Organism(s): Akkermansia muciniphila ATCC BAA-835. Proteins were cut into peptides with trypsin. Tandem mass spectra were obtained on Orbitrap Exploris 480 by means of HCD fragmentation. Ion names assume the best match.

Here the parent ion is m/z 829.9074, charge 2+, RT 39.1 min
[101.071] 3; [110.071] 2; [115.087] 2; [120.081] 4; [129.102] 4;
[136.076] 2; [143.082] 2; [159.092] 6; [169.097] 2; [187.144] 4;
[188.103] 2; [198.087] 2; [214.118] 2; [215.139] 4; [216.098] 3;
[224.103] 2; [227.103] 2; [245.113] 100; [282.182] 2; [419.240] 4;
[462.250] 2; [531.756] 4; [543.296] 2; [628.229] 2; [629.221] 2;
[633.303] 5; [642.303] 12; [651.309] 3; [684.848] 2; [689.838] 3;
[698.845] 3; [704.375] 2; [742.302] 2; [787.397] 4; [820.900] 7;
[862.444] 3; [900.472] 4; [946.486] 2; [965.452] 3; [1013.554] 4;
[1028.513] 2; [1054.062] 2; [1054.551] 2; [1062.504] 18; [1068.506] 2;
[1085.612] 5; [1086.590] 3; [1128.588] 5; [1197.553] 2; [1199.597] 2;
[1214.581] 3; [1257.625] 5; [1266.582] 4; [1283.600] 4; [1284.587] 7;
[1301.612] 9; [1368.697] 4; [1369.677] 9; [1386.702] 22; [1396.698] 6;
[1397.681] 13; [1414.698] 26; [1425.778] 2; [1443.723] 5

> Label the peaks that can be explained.
y2 +PE 245.113; y7 787.397; y8 +I 900.472; y9 +L 1013.554; y10 +D 1128.588; y11 +E 1257.625; y12 +W 1443.723; b2 +QS 216.098; b8 1028.513; b10 +GE 1214.581; b11 +S 1301.612; b11++ 651.309; b12 +I 1414.698; y2-H2O 227.103; b2-H2O 198.087; b5-H2O 628.229; b5-NH3 629.221; b6-NH3 742.302; b9-NH3 1068.506; b10-NH3 1197.553; b11-H2O 1283.600; b11-NH3 1284.587; b11-H2O++ 642.303; b12-H2O 1396.698; b12-NH3 1397.681; b12-H2O++ 698.845; a1 101.071; a2 188.103; a12 1386.702; prec-H2O++ 820.900; W immonium 159.092

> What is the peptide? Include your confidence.
- QSWEDLIRGESIPE (99%)
Likely also present: TLLQMLRQTPGSVPCGTAVDFPR (3+), giving b2 215.139; y3 419.240; y6 704.375; y8 862.444; y9 965.452; y10 1062.504; b9 1085.612; b13 1425.778